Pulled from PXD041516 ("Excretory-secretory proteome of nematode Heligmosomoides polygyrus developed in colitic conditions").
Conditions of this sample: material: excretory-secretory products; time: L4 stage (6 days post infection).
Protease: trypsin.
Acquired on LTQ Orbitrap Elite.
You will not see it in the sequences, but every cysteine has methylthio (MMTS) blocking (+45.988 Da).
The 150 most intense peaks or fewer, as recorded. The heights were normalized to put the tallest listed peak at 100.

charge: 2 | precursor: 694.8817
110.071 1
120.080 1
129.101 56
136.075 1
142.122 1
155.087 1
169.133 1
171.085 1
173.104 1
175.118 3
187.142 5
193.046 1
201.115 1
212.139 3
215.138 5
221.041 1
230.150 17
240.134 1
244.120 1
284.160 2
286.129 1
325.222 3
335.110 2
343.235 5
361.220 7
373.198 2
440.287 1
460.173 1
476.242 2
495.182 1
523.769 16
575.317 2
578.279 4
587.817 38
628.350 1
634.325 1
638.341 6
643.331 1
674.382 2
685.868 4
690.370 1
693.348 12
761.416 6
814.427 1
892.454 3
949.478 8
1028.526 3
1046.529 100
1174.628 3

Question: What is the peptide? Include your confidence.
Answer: LTKPGMSVVDVSR (confidence 99%)

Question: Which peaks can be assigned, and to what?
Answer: [(175.118, "y(1)"), (187.142, "a(2)"), (212.139, "int(TK-H2O)"), (215.138, "b(2)"), (230.150, "int(TK)"), (325.222, "b(3)-H2O"), (343.235, "b(3)"), (361.220, "y(3)"), (440.287, "b(4)"), (476.242, "y(4)"), (523.769, "y(10)^2+"), (575.317, "y(5)"), (587.817, "y(11)^2+"), (628.350, "b(6)"), (638.341, "y(12)^2+"), (674.382, "y(6)"), (685.868, "precursor-H2O^2+"), (761.416, "y(7)"), (892.454, "y(8)"), (949.478, "y(9)"), (1046.529, "y(10)"), (1174.628, "y(11)")]

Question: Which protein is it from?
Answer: HMG box domain-containing protein (HPBE_LOCUS17967, A0A183G809), residues 52 to 64 (shared; other genes: 1).

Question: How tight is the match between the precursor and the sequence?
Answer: The theoretical m/z is 694.8819, which gives an error of -0.4 ppm.

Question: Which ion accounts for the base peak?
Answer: The m/z 1046.529 peak is y(10), meaning the last 10 residues (PGMSVVDVSR), charge 1+.